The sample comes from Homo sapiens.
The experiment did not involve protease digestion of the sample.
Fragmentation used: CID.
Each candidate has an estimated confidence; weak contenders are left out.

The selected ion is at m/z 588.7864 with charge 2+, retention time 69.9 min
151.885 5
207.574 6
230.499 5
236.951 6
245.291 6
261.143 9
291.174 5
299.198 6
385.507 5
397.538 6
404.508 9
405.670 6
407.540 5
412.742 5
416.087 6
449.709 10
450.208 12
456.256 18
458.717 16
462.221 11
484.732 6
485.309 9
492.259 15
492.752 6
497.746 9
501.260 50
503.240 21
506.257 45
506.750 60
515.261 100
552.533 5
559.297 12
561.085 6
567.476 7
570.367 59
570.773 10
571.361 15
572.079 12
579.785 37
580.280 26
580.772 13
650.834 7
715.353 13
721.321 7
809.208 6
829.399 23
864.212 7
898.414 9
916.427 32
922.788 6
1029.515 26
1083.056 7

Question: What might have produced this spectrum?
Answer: GLERMGANSLE
Probability: 98%

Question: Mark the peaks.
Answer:
515.261  b10 2+
506.750  b10-NH3 2+
506.257  b10-H2O 2+
579.785  precursor-H2O 2+
916.427  b9
580.280  precursor-NH3 2+
1029.515  b10
829.399  b8
456.256  b4
458.717  b9 2+
715.353  b7
450.208  b9-NH3 2+
462.221  y4
449.709  b9-H2O 2+
261.143  y2
898.414  b9-H2O
721.321  y7

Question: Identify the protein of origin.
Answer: Heterogeneous nuclear ribonucleoprotein M (HNRNPM, P52272), residues 567 to 577.

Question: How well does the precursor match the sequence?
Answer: Theory gives m/z 588.7875; the error is then -1.9 ppm.

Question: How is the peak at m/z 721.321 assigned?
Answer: The signal at m/z 721.321 is annotated y7: the last 7 residues (MGANSLE), charge 1+.

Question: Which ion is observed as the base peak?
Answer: m/z 515.261, ion b10 2+, the first 10 residues (GLERMGANSL), charge 2+.